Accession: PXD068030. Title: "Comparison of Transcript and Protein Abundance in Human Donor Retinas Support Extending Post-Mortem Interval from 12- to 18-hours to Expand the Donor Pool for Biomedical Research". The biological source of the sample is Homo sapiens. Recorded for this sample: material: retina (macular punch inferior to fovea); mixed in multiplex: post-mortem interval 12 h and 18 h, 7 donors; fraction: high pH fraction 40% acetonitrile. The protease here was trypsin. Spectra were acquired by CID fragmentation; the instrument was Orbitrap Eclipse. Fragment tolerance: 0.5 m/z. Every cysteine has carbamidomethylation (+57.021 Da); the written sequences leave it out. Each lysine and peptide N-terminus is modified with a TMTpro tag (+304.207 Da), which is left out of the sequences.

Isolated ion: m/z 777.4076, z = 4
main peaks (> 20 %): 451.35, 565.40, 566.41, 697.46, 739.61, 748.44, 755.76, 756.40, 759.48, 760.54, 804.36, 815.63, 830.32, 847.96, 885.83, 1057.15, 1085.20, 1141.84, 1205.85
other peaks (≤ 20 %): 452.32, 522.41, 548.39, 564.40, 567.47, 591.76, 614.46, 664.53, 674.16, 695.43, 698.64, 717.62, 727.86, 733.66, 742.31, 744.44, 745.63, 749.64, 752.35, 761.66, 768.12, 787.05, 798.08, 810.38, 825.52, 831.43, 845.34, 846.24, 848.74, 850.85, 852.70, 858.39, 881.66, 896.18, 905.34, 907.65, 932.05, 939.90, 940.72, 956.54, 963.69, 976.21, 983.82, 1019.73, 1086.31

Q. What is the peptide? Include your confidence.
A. YEQACILYNLGALHSMLGAMDK (very high, 99%)

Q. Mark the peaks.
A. 451.35 (y1); 566.41 (y2); 1085.20 (b16²⁺); 697.46 (y3); 1141.84 (b17²⁺); 815.63 (b11²⁺ or y13-H2O²⁺); 1205.85 (b19²⁺); 739.61 (y11²⁺); 825.52 (y5); 976.21 (b14²⁺); 548.39 (y2-H2O); 768.12 (y12²⁺); 698.64 (y3+i); 1019.73 (b15²⁺ or y16²⁺); 881.66 (y14²⁺); 907.65 (b13²⁺); 567.47 (y2+i); 956.54 (b5); 452.32 (y1+i)

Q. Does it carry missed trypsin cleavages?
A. Missed cleavages: none.